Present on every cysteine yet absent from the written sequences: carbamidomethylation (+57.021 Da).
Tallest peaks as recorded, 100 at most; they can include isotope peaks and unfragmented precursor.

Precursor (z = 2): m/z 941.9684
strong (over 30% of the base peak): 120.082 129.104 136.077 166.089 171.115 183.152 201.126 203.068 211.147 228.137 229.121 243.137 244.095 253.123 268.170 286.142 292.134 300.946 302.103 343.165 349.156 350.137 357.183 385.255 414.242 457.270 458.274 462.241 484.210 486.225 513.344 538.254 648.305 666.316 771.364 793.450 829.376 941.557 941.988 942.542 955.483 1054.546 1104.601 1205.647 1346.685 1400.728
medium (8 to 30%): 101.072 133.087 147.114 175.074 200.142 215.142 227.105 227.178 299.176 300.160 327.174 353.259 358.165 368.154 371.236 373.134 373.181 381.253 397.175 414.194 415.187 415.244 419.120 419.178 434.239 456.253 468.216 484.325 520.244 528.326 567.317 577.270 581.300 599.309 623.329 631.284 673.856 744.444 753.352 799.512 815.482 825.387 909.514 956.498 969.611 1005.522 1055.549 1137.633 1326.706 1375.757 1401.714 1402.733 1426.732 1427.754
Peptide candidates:
1. IEDQLGDLAVYQGLDSF (prob. 99%)
PTMs: none | Formula: C84H127N19O30 | Calculated mass: 1881.8996 Da | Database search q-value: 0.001 | Species: Carnobacterium divergens | Precursor neutral mass: 1881.922 Da | Order not shown by the fragments: I1-E2, G6-D7, L8-A9, G13-L14
Peak assignments:
101.072: imm(Q)
120.082: imm(F)
136.077: imm(Y)
166.089: y(1)
215.142: a(2)
243.137: b(2)
253.123: y(2)
286.142: int(LGD)
299.176: int(QLG)
300.160: int(DLA)
349.156: int(YQG)
350.137: y(3)-H2O
357.183: int(DQL)
358.165: b(3)
368.154: y(3)
462.241: int(AVYQ)
468.216: b(4)-H2O
486.225: b(4)
520.244: y(5)-H2O
538.254: y(5)
581.300: b(5)-H2O
599.309: b(5)
648.305: y(6)-H2O
666.316: y(6)
753.352: b(7)-H2O
771.364: b(7)
829.376: y(7)
955.483: b(9)
1054.546: b(10)
1055.549: b(10) 13C

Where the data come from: Conditions of this sample: material: bacterial cells; medium: meat simulation medium; time: exponential growth phase. The peptides result from digestion with trypsin. Instrument = Q Exactive HF-X; fragmentation = HCD.